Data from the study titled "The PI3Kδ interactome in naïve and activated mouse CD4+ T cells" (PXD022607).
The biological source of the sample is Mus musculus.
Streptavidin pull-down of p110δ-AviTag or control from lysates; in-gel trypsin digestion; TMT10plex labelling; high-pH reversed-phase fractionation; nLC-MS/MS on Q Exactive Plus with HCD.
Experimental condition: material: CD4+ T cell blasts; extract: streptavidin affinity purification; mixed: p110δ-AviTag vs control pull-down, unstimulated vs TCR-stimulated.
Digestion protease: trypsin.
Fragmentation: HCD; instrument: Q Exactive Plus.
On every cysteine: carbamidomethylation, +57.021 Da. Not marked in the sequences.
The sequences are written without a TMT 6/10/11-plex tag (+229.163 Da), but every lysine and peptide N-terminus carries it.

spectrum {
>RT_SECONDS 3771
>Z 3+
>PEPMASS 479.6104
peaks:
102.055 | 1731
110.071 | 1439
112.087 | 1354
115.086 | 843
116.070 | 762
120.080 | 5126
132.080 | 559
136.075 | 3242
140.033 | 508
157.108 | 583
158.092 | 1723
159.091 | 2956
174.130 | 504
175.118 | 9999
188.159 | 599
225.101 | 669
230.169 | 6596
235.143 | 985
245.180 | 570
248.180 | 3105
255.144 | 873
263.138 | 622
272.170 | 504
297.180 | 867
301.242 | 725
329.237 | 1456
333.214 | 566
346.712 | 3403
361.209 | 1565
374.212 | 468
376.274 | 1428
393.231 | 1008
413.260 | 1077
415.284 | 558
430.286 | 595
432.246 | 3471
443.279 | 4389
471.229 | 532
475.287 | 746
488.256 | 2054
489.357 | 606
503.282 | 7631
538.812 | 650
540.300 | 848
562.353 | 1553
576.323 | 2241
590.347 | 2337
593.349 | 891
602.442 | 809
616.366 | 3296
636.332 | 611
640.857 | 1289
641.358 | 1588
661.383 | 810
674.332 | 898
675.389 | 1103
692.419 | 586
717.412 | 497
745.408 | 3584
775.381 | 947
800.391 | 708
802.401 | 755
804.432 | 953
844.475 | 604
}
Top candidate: MAALEVYVRR, almost certain
PTMs: only the fixed ones | Theoretical neutral mass: 1435.8172 Da | Mass error: -5.5 ppm | Cleavages seen: 8 of 9 | Protein: Acetyl-CoA carboxylase 1 (Acaca, Q5SWU9) | Organism: Mus musculus | Stretches of unproven order: V8-R9
Identified fragments:
102.06	imm. E
112.09	imm. R-NH3
136.08	imm. Y
157.11	y(1)-H2O
158.09	y(1)-NH3
175.12	y(1)
230.17	cleaved tag
235.14	internal VY-CO
263.14	internal VY
297.18	y(4)++
333.21	a(1)
346.71	y(5)++
361.21	b(1)
413.26	y(3)-NH3
430.29	y(3)
432.25	b(2)
475.29	a(3)
503.28	b(3)
538.81	y(9)++
576.32	y(4)-NH3
593.35	y(4)
616.37	b(4)
675.39	y(5)-NH3
692.42	y(5)
717.41	a(5)
745.41	b(5)
804.43	y(6)-NH3
844.48	b(6)